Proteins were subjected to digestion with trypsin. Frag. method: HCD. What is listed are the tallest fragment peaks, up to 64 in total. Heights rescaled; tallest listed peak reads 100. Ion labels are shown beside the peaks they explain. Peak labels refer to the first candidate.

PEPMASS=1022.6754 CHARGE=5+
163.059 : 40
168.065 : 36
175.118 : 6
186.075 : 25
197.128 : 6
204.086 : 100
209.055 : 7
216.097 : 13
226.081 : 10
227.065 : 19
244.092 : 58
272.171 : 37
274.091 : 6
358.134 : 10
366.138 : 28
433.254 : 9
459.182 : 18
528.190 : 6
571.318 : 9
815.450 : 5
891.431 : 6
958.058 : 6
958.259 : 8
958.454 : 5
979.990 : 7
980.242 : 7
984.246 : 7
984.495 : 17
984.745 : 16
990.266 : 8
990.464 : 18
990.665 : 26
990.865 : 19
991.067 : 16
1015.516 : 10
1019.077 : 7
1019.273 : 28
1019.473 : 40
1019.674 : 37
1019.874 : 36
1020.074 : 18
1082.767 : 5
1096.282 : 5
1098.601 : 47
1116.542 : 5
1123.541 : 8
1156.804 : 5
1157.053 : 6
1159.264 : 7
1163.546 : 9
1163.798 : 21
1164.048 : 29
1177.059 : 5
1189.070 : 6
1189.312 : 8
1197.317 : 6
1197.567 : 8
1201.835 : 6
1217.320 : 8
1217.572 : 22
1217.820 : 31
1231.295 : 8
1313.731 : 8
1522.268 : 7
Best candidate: no confident match
Observed mass: 5108.341 Da